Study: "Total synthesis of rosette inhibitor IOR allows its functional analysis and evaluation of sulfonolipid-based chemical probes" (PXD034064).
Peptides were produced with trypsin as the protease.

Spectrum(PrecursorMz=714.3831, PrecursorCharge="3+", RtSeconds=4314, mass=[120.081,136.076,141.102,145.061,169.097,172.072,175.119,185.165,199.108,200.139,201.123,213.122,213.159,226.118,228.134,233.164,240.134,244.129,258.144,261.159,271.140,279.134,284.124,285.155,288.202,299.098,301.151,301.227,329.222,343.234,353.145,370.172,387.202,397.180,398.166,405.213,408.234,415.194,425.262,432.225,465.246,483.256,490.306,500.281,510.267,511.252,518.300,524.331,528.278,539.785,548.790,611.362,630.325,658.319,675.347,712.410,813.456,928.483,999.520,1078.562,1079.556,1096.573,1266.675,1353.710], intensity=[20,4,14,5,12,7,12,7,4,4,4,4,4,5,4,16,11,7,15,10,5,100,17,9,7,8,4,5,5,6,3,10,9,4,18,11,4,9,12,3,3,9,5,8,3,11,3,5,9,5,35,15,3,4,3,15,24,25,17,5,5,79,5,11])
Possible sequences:
1. SGVGNIFISGLPADTTSVHLR, 99%
Formula: C94H153N27O30
Monoisotopic mass: 2140.1277 Da
Intensity explained: 74%
Observed mass: 2140.127 Da
Residues the ladder does not order: S1-G2, G10-L11
Peak assignments: 1096.573: y10, 548.790: y10++, 928.483: y8, 813.456: y7, 120.081: immonium F, 398.166: b5-NH3, 999.520: y9, 284.124: int(PAD), 233.164: int(IF-CO), 258.144: int(ISG), 611.362: y5, 712.410: y6, 141.102: int(PA-CO), 175.119: y1, 169.097: int(PA), 425.262: y3, 240.134: int(ISG-H2O), 405.213: int(FISG), 511.252: b6-NH3, 1353.710: y13, 261.159: int(IF), 528.278: b6, 285.155: int(GNI), 415.194: b5, 500.281: a6, 172.072: int(GN), 288.202: y2, 244.129: b3, 539.785: y10-H2O++, 524.331: y4, 1079.556: y10-NH3, 271.140: int(VGN), 226.118: b3-H2O, 1266.675: y12, 1078.562: y10-H2O, 145.061: b2, 200.139: int(NI-CO), 658.319: b7-NH3, 228.134: int(NI), 408.234: y3-NH3, 301.151: b4, 201.123: int(IS), 397.180: b5-H2O, 510.267: b6-H2O, 432.225: int(GNIF), 675.347: b7